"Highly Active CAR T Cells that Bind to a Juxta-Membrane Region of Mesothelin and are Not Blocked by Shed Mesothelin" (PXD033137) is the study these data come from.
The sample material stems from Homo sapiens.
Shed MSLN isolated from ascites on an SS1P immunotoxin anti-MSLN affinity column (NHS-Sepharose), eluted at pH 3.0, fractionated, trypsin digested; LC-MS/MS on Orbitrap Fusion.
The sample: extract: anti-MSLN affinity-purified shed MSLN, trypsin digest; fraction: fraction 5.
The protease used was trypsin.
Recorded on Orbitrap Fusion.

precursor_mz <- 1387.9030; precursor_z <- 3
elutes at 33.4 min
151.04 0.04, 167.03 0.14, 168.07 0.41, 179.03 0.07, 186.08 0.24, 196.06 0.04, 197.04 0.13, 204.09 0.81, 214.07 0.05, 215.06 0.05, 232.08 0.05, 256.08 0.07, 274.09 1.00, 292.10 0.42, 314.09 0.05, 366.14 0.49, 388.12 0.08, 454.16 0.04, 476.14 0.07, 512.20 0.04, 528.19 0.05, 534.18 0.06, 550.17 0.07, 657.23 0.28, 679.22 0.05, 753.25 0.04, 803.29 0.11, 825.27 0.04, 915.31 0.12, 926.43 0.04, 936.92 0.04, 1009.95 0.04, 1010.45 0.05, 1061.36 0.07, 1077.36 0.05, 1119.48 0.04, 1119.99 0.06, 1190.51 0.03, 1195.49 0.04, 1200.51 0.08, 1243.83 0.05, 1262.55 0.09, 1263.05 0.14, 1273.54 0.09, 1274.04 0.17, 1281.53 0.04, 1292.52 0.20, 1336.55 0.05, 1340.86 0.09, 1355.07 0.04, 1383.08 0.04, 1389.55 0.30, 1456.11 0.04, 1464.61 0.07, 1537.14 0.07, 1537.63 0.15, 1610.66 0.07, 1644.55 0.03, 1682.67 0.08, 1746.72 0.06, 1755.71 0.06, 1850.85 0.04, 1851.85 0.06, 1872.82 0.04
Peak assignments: nothing assigned
Likeliest peptide: none found
Measured neutral mass: 4160.687 Da